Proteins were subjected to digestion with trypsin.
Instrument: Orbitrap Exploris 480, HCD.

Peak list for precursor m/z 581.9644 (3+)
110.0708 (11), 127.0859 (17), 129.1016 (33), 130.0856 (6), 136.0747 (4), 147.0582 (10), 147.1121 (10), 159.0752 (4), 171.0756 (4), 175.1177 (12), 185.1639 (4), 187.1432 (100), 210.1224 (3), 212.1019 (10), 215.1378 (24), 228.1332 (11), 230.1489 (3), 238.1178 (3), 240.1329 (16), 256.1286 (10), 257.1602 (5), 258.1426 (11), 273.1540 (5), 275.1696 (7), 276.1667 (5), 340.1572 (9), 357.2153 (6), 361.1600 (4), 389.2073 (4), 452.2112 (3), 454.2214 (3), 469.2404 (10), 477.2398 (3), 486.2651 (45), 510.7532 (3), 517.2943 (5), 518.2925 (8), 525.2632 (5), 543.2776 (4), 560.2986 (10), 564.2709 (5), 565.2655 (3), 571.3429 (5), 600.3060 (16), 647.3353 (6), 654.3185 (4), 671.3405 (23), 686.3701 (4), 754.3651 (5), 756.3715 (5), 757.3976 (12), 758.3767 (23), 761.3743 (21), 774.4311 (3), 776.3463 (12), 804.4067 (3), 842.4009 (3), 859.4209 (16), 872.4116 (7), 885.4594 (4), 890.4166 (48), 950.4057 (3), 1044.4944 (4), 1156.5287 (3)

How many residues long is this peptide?
16 residues in total.

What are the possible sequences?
{"TIEKVDAQTSANPNQK": "99%"}

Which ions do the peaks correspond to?
129.10 [y(1)-18] | 130.09 [y(1)-17] | 147.11 [y(1)] | 159.08 [int(SA)] | 187.14 [a(2)] | 212.10 [int(NP)] | 215.14 [b(2)] | 257.16 [y(2)-18] | 258.14 [y(2)-17] | 275.17 [y(2)] | 340.16 [int(PNQ)] | 389.21 [y(3)] | 469.24 [y(4)-17] | 486.27 [y(4)] | 564.27 [b(11)-17^2] | 571.34 [b(5)] | 600.31 [y(5)] | 654.32 [y(6)-17] | 671.34 [y(6)] | 686.37 [b(6)] | 756.37 [y(14)-18^2] | 757.40 [b(7)] | 758.38 [y(7)] | 842.40 [y(8)-17] | 859.42 [y(8)] | 885.46 [b(8)] | 1156.53 [y(11)-17]

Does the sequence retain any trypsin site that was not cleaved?
Yes: after K4 (1 in all).

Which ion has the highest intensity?
The annotation at m/z 187.1432 is a(2), which stands for the first 2 residues (TI), charge 1+, minus CO.

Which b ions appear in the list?
b2, b5, b6, b7 and b8.